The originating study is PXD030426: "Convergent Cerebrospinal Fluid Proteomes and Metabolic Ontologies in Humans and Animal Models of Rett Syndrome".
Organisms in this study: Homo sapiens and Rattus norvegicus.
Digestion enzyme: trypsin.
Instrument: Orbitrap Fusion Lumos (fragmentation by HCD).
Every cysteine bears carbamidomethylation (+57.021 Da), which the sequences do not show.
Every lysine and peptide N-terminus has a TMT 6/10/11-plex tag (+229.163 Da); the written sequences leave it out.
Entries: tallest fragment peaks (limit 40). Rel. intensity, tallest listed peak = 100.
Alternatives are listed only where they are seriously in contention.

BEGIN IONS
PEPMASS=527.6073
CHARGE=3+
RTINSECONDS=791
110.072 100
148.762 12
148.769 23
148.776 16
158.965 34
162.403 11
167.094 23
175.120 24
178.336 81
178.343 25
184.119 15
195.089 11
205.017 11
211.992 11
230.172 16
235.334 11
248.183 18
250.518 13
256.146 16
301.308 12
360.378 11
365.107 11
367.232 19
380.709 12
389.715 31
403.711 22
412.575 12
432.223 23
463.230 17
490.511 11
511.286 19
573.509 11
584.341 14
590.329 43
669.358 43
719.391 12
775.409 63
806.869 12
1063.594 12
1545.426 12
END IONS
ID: HSGTGHGQASSAVR [0.99]
Modified residues: only the fixed ones
Monoisotopic mass: 1579.8018 Da
Error: -1.1 ppm
Explained intensity: 49%
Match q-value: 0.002
Source protein: Filaggrin (FLG, P20930)
Residues: 722-735
Protein's organism: Homo sapiens
Neutral mass: 1579.800 Da
Residues whose order the peaks leave open: S2-G3, T4-G5, A9-V13
Peaks accounted for: 175.120 = y1+, 590.329 = y6+, 775.409 = y8+, 367.232 = b1+, 184.119 = b1++, 511.286 = b3+, 256.146 = b3++, 669.358 = b5+, 403.711 = b6++, 432.223 = b7++, 167.094 = internal-GH-CO, 195.089 = internal-GH, 110.072 = Imm-H, 230.172 = tag ion